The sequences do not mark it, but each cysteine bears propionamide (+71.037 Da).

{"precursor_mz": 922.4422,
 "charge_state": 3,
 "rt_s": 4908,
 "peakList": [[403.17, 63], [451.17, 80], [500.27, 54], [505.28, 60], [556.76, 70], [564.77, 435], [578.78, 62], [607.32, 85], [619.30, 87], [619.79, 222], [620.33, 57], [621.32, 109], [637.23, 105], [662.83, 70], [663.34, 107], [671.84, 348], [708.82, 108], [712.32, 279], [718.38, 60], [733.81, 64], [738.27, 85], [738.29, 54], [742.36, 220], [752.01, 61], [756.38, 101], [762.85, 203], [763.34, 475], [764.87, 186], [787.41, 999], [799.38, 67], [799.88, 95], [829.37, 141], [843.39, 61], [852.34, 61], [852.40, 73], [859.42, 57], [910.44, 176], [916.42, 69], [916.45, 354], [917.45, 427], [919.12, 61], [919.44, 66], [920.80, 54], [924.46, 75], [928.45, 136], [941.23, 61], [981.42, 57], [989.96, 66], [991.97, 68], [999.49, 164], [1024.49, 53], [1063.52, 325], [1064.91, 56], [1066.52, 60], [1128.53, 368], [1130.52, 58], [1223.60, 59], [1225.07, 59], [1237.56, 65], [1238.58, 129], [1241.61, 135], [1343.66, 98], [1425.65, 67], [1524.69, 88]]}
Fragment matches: 505.28 = y4, 787.41 = y7, 916.45 = y8, 1063.52 = y9, 1237.56 = y10, 619.30 = y10 2+, 712.32 = y12 2+, 1524.69 = y13, 762.85 = y13 2+, 919.44 = y16 2+, 742.36 = b6, 829.37 = b7, 928.45 = b8, 999.49 = b9, 1128.53 = b10, 564.77 = b10 2+, 1241.61 = b11, 621.32 = b11 2+, 671.84 = b12 2+, 764.87 = b14 2+, 989.96 = b17 2+, 910.44 = b8-H2O, 1223.60 = b11-H2O, 662.83 = b12-H2O 2+, 843.39 = b15-NH3 2+, 981.42 = b17-NH3 2+, 916.42 = parent-H2O 3+, 451.17 = int CFE, 663.34 = b12-H2O 2+ isotope
Matches:
- AYHEQLSVAEITN(deam)ACFEPANQMVK, probability 95%
Elemental formula: C120H185N31O40S2
Theoretical neutral mass: 2764.2837 Da
Bond coverage: 12 of 23
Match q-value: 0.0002
Observed mass: 2764.305 Da
Residues whose order the peaks leave open: A1-L6, N13-A14, P18-N20, Q21-K24

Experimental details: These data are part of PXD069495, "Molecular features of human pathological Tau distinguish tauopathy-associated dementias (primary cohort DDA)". Sample origin: Homo sapiens. Pathological Tau was isolated from post-mortem brains of people with different tauopathies (Alzheimer disease, familial AD, chronic traumatic encephalopathy, corticobasal degeneration, Pick's disease, progressive supranuclear palsy, dementia with Lewy bodies) and healthy controls to map disease-specific post-translational modifications. This subset holds data-dependent acquisition runs of sarkosyl-insoluble Tau fractions from Alzheimer disease and chronic traumatic encephalopathy cases. Sample details: material: cerebral cortex; clinical group: Alzheimer disease; extract: sarkosyl-insoluble fraction. Proteolysis was carried out with trypsin. The mass spectrometer used for acquisition was timsTOF Pro.